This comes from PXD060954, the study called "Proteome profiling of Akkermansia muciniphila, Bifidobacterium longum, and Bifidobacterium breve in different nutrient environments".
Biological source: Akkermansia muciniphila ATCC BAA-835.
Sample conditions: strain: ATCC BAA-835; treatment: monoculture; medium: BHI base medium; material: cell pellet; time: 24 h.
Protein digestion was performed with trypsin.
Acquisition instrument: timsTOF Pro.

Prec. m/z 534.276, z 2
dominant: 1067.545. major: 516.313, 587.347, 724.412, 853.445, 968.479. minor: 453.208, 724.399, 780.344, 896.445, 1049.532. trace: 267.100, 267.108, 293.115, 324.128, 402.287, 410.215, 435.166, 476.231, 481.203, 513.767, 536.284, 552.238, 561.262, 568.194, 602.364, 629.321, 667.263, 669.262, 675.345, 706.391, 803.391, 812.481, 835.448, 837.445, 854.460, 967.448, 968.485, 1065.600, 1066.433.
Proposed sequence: VDEHADLLR
Est. probability: 99%
Molecular formula: C45H74N14O16; Theoretical neutral mass: 1066.5407 Da; Bonds covered: 7 of 8; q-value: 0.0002; Species: Akkermansia muciniphila; Observed mass: 1066.537 Da; Cleavage: one end was not made by the enzyme
Ion assignments:
- int. EH, 267.108
- int. HAD, 324.128
- a4+, 453.208
- y8-NH3++, 476.231
- b4+, 481.203
- y4+, 516.313
- b5+, 552.238
- y5+, 587.347
- b6+, 667.263
- y6-H2O+, 706.391
- y6+, 724.412
- b7+, 780.344
- y7-H2O+, 835.448
- y7+, 853.445
- y8+, 968.479
- parent+, 1067.545